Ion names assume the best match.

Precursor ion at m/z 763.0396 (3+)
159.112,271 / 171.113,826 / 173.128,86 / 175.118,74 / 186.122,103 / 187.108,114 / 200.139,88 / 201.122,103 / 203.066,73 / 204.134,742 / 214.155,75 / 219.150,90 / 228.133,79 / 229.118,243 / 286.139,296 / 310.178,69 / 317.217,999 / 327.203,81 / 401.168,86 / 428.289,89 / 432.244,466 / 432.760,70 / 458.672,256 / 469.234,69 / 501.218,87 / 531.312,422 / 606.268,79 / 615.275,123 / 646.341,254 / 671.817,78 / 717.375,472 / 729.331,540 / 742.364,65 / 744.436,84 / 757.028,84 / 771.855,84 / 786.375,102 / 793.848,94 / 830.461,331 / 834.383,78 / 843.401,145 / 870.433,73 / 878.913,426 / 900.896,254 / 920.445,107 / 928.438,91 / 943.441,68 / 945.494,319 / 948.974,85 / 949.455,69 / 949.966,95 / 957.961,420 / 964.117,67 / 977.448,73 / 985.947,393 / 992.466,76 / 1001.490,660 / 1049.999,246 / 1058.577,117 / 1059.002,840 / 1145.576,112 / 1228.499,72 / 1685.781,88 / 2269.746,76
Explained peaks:
317.217,y3
1059.002,y20++
171.113,b2
204.134,y2
1001.490,y19++
717.375,y7
432.244,y4
531.312,y5
957.961,y18++
830.461,y8
945.494,y9
286.139,b3
159.112,y3++
646.341,y6
1049.999,y20-H2O++
229.118,internal LD
1058.577,y10
187.108,y2-NH3
920.445,y17-H2O++
201.122,internal LS
186.122,y2-H2O
173.128,internal LS-CO
401.168,internal ADVD
948.974,y18-H2O++
757.028,parent-H2O+++
992.466,y19-H2O++
203.066,internal DS
870.433,y16-NH3++
949.455,y18-NH3++
ID: GLDSGTAFEILSIDIADVDIGK, carrying a calcium ion in place of two protons (+37.947 Da) at an undetermined site [0.90]
Precursor neutral mass: 2286.097 Da

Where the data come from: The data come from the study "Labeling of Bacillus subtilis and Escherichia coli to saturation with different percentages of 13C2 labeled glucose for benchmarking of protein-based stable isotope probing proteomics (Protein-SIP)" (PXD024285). The study covers Escherichia coli and Bacillus subtilis subsp. subtilis 6051-HGW. Experimental condition: strain: ATCC 6051; material: cells; medium: Bacillus minimal medium with glucose; treatment: glucose-2-13C labeling; dose: 0% 13C2 glucose (natural abundance). Cleaved with trypsin. Precursors were fragmented using HCD; instrument: Q Exactive Plus.